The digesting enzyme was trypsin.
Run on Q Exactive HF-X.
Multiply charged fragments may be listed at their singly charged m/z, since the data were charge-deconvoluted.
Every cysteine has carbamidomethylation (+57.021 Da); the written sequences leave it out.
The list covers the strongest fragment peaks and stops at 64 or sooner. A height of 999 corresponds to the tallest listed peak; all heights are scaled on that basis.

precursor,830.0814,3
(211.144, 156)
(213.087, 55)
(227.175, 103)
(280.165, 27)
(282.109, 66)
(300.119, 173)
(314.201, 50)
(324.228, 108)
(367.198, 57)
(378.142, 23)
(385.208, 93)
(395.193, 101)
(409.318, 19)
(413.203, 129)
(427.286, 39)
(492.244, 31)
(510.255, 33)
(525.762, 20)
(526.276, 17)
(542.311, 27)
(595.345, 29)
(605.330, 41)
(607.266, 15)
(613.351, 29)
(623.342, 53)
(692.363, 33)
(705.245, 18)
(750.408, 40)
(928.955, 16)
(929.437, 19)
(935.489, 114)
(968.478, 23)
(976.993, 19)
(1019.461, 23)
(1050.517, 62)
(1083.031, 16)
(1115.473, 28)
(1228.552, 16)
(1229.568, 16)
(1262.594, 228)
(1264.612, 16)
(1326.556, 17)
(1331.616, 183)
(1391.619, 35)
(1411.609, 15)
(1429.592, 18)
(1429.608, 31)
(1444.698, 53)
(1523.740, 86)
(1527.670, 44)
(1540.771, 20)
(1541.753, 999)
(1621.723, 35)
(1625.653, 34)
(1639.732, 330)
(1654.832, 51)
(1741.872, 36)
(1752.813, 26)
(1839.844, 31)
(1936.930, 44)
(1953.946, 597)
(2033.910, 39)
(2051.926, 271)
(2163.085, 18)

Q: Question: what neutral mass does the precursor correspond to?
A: Neutral mass: 2487.222 Da; formula: (m/z − 1.00728) × 3.

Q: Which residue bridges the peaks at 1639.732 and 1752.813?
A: The residue mass of leucine or isoleucine (L/I) is 113.084, which matches the gap of 113.081.

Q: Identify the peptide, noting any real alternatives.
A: LLPIPDSLPIS[+79.9663]PDDGQHADIYK[+4.0251]
Estimated probability: 99%

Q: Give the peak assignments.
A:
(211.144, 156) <int LP>
(213.087, 55) <int PD>
(227.175, 103) <b2+>
(280.165, 27) <n/a>
(282.109, 66) <int PDS-H2O>
(300.119, 173) <int PDS>
(314.201, 50) <y2+>
(324.228, 108) <b3+>
(367.198, 57) <y6-NH3++>
(378.142, 23) <int PIS[+79.9663]>
(385.208, 93) <n/a>
(395.193, 101) <n/a>
(409.318, 19) <n/a>
(413.203, 129) <int IPDS>
(427.286, 39) <y3+>
(492.244, 31) <n/a>
(510.255, 33) <int PIPDS>
(525.762, 20) <y9++>
(526.276, 17) <n/a>
(542.311, 27) <y4+>
(595.345, 29) <n/a>
(605.330, 41) <n/a>
(607.266, 15) <n/a>
(613.351, 29) <y5+>
(623.342, 53) <int PIPDSL>
(692.363, 33) <n/a>
(705.245, 18) <int PIS[+79.9663]PDD>
(750.408, 40) <y6+>
(928.955, 16) <y17-H3PO4++>
(929.437, 19) <b17-H2O++>
(935.489, 114) <y8+>
(968.478, 23) <n/a>
(976.993, 19) <n/a>
(1019.461, 23) <n/a>
(1050.517, 62) <y9+>
(1083.031, 16) <n/a>
(1115.473, 28) <n/a>
(1228.552, 16) <n/a>
(1229.568, 16) <n/a>
(1262.594, 228) <y11+>
(1264.612, 16) <n/a>
(1326.556, 17) <n/a>
(1331.616, 183) <y12-H3PO4+>
(1391.619, 35) <n/a>
(1411.609, 15) <n/a>
(1429.592, 18) <y12+>
(1429.608, 31) <n/a>
(1444.698, 53) <y13-H3PO4+>
(1523.740, 86) <n/a>
(1527.670, 44) <n/a>
(1540.771, 20) <n/a>
(1541.753, 999) <y14-H3PO4+>
(1621.723, 35) <y14-H2O+>
(1625.653, 34) <n/a>
(1639.732, 330) <y14+>
(1654.832, 51) <y15-H3PO4+>
(1741.872, 36) <y16-H3PO4+>
(1752.813, 26) <y15+>
(1839.844, 31) <y16+>
(1936.930, 44) <n/a>
(1953.946, 597) <y18-H3PO4+>
(2033.910, 39) <y18-H2O+>
(2051.926, 271) <y18+>
(2163.085, 18) <n/a>